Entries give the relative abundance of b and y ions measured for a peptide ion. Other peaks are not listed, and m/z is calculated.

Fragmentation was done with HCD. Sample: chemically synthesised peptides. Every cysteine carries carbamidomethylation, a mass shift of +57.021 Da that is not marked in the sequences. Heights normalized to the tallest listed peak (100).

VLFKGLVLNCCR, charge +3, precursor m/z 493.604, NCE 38
609.223   100 y4
722.307   53 y5
495.180   42 y3
991.481   42 y8
175.119   30 y1
658.429   29 b6
213.160   21 b2
821.376   21 y6
545.345   20 b5
335.150   14 y2
757.497   12 b7
560.292   9 y9++
934.460   8 y7
488.323   5 b4
1119.576   4 y9
360.228   3 b3
248.094   2 y3++
305.115   2 y4++
379.252   2 b7++
633.826   2 y10++
361.657   1 y5++

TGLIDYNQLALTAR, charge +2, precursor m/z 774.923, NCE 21
1164.601   100 y10
272.160   69 b3
886.510   41 y8
347.204   37 y3
1049.574   35 y9
531.325   34 y5
385.245   33 b4
639.346   31 y11++
460.288   30 y4
1277.685   24 y11
500.271   22 b5
644.409   22 y6
772.468   19 y7
246.156   14 y2
663.335   12 b6
695.888   12 y12++
1089.557   11 b10
1202.642   11 b11
1018.520   10 b9
905.436   8 b8
175.119   7 y1
777.378   5 b7
159.076   3 b2
1303.689   3 b12
525.291   2 y9++
724.399   2 y13++
1374.726   1 b13

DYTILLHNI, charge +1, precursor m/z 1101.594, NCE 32
383.204   100 y3
380.145   55 b3
493.229   55 b4
606.313   49 b5
496.288   27 y4
856.456   27 b7
970.499   17 b8
719.397   16 b6
246.145   13 y2
609.372   12 y5
279.098   9 b2

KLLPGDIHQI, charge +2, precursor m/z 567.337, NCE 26
779.405   100 y7
355.270   46 b3
501.790   39 b9++
892.489   29 y8
874.515   22 b8
510.303   15 y4
624.372   15 b6
260.160   11 y2
242.186   10 b2
397.219   10 y3
1005.573   10 y9
446.748   8 y8++
390.206   6 y7++
437.761   6 b8++
682.352   4 y6
737.456   4 b7
452.323   1 b4

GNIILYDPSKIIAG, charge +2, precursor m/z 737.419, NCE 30
285.156   100 b3
1214.678   70 b11
398.240   51 b4
172.072   44 b2
685.424   30 y7
147.076   25 y2
1101.594   25 b10
511.324   22 b5
1076.599   19 y10
674.387   17 b6
789.414   16 b7
963.515   15 y9
1327.762   13 b12
800.451   9 y8
260.160   8 y3
1189.683   8 y11
551.301   4 b10++
501.340   3 y5
973.499   3 b9
607.843   2 b11++

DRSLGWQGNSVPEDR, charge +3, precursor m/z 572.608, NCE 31
516.241   100 y4
715.352   24 b6
529.273   22 b5
873.406   22 y8
258.624   19 y4++
702.342   14 y6
843.411   13 b7
175.119   11 y1
615.310   11 y5
290.146   10 y2
472.251   8 b4
816.385   8 y7
358.180   7 b6++
551.257   7 b10++
900.432   7 b8
1101.507   5 b10
419.188   4 y3
450.720   4 b8++
422.209   3 b7++
1014.475   3 b9
272.135   2 b2
359.167   2 b3
507.741   2 b9++
1200.576   2 b11

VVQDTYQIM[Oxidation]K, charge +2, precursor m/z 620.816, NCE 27
1042.487   100 y8
914.429   85 y7
199.144   69 b2
521.747   45 y8++
799.402   32 y6
698.354   28 y5
294.148   27 y2
407.232   25 y3
535.291   25 y4
327.203   20 b3
571.282   17 y9++
147.113   14 y1
1141.556   7 y9
442.230   6 b4
543.277   5 b5
400.205   4 y6++
834.399   3 b7
349.681   2 y5++
706.341   2 b6
947.483   1 b8
1094.519   1 b9

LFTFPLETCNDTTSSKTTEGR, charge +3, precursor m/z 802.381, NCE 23
948.934   100 y17++
1072.992   24 y19++
1022.980   15 b18++
1022.468   14 y18++
362.207   13 b3
261.160   12 b2
779.344   8 y14++
843.865   8 y15++
900.407   5 y16++
232.140   2 y2
509.276   2 b4
563.278   2 y5
728.820   2 y13++
1146.526   2 y20++
865.437   1 y8
1067.533   1 y10

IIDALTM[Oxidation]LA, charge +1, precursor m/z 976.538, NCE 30
413.239   100 b4
342.202   49 b3
350.174   25 y3
627.371   24 b6
774.407   23 b7
451.222   22 y4
526.324   22 b5
227.175   20 b2

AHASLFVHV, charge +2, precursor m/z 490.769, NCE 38
209.103   100 b2
255.145   89 y2
280.140   18 b3
627.325   15 b6
480.257   10 b5
354.214   9 y3
367.172   8 b4
118.086   5 y1
726.393   5 b7
501.282   3 y4
772.435   3 y7
455.251   2 y8++
701.398   2 y6

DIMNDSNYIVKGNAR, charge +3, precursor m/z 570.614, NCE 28
741.362   100 y13++
675.842   74 y12++
229.118   33 b2
618.820   26 y11++
561.307   25 y10++
417.220   22 y4
644.384   21 y6
545.315   17 y5
732.843   16 b13++
757.468   14 y7
920.531   6 y8
175.119   4 y1
517.791   4 y9++
1034.574   4 y9
460.769   3 y8++
1121.606   3 y10
360.159   2 b3

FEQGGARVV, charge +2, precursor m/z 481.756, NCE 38
558.336   100 y6
686.394   75 y7
501.314   20 y5
815.437   18 y8
277.118   17 b2
373.256   11 y3
444.293   9 y4
118.086   6 y1
217.155   5 y2

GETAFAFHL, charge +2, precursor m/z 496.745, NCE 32
269.161   100 y2
634.335   75 y5
187.071   56 b2
487.266   39 y4
705.372   33 y6
416.229   29 y3
806.420   28 y7
132.102   17 y1
288.119   17 b3
317.671   4 y5++
359.156   4 b4

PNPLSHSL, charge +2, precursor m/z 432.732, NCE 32
212.103   100 b2
653.362   90 y6
443.225   44 y4
356.193   39 y3
110.071   28 immonium H
367.185   21 b7++
327.184   15 y6++
556.309   15 y5
767.405   15 y7
219.134   14 y2
132.102   8 y1
323.669   7 b6++
509.272   3 b5
309.156   2 b3